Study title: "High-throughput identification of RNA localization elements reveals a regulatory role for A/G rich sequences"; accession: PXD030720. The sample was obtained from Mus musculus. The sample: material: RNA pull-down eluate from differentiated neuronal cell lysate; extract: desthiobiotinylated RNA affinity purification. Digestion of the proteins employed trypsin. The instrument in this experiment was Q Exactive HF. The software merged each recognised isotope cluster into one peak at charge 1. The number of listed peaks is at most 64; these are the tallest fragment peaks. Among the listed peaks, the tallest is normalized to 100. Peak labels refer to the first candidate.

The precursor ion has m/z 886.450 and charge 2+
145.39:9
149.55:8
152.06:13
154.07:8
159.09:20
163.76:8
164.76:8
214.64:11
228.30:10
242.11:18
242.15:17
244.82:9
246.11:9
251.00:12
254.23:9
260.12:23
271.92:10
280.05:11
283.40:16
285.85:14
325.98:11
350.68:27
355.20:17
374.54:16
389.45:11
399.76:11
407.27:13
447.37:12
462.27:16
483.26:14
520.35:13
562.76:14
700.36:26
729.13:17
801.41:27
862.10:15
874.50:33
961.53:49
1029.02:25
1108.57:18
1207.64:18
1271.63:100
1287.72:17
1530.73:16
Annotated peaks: 407.27 [y3], 520.35 [y4], 874.50 [y7], 961.53 [y8], 1108.57 [y9], 1271.63 [y10], 700.36 [y11(2+)], 260.12 [b3], 1207.64 [y10-CH4SO], 242.11 [b3-H2O], 355.20 [b4-H2O], 483.26 [b5-H2O], 242.15 [internal LQ]
Leading candidate: TGTLQYM[Oxidation]SPEQLFLK
Confidence: 0.99
Could also be: nothing close
Explained intensity: 46%; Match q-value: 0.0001; Protein: Interferon-induced, double-stranded RNA-activated protein kinase (Eif2ak2, Q03963); Observed mass: 1770.885 Da; Stretches of unproven order: T1-T3, P9-Q11, F13-K15